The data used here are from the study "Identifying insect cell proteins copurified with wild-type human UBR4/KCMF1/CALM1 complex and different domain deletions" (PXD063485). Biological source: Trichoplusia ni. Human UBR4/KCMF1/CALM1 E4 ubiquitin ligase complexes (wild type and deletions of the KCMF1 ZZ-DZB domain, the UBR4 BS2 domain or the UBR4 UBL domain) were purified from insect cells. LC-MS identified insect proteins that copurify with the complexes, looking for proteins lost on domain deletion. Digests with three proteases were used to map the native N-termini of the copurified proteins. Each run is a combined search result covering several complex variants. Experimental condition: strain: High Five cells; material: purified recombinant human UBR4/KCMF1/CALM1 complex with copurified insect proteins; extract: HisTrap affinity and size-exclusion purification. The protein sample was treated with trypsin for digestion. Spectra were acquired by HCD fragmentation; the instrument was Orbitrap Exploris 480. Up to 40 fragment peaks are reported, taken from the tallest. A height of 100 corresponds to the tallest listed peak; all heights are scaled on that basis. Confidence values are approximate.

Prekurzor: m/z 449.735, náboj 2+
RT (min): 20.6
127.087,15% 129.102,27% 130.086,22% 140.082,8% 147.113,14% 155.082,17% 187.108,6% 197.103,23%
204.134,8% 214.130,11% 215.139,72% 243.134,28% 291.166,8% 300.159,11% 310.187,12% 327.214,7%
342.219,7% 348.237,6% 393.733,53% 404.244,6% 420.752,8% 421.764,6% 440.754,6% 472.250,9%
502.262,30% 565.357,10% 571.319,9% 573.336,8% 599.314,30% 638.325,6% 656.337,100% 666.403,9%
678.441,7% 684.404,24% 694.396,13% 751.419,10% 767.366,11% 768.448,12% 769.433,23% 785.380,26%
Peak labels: y1 = 147.113; y2 = 204.134; y3 = 291.166; y5 = 502.262; y6 = 599.314; y7 = 656.337; y8 = 785.380; b2 = 243.134; b3 = 300.159; y1-H2O = 129.102; y1-NH3 = 130.086; y2-NH3 = 187.108; y7-H2O = 638.325; y8-H2O = 767.366; a2 = 215.139; internal GP-CO = 127.087; internal GP = 155.082
Candidate: LEGPPNSGK
How sure: 99%
Mods: none | Formula: C38H63N11O14 | Matched intensity: 60% | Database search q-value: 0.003 | Species: Trichoplusia ni | Specificity: one end was not made by the enzyme | Order not fixed by the main ion series: P5-N6